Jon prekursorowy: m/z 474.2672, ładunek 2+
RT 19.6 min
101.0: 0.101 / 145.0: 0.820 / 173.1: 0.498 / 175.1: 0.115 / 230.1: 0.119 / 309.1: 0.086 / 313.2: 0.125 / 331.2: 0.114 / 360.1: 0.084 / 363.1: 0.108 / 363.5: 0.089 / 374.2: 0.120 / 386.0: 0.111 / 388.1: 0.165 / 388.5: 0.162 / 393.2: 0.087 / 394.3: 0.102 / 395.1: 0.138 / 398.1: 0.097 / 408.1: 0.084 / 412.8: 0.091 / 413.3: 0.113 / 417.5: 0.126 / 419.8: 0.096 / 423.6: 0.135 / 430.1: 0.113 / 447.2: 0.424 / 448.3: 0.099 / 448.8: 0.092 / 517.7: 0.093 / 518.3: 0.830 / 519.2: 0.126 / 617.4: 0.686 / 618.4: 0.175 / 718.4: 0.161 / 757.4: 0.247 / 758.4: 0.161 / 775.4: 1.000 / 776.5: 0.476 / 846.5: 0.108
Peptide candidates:
1. TAGTVASKGR (0.99)
Modified residues: none
Calculated monoisotopic mass: 946.5196 Da
Matched intensity: 76%
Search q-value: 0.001
Interpreted peaks: y8 at 775.4, y5 at 518.3, a2 at 145.0, y6 at 617.4, b2 at 173.1, y8 13C at 776.5, y4 at 447.2, y8-H2O at 757.4, y6 13C at 618.4, y8^2 at 388.1, y7 at 718.4, y9^2 at 423.6, y5 13C at 519.2, b3 at 230.1, y1 at 175.1, b4 at 331.2, b5 at 430.1, y9 at 846.5, y4 13C at 448.3, y6^2 at 309.1, y3 or y7^2 at 360.1

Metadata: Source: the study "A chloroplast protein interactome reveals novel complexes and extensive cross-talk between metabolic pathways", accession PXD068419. Sample species: Chlamydomonas reinhardtii. Sample conditions: material: cells; genotype: expressing Venus-3xFLAG-tagged chloroplast protein; treatment: anti-FLAG affinity purification; medium: TP medium, air bubbling, 150 umol photons m-2 s-1 light; extract: FLAG pull-down eluate, in-gel tryptic digest. The enzyme used for digestion was trypsin. Mass spectrometer: Orbitrap Fusion Lumos. The fragment scans are low resolution (about ±0.5 m/z).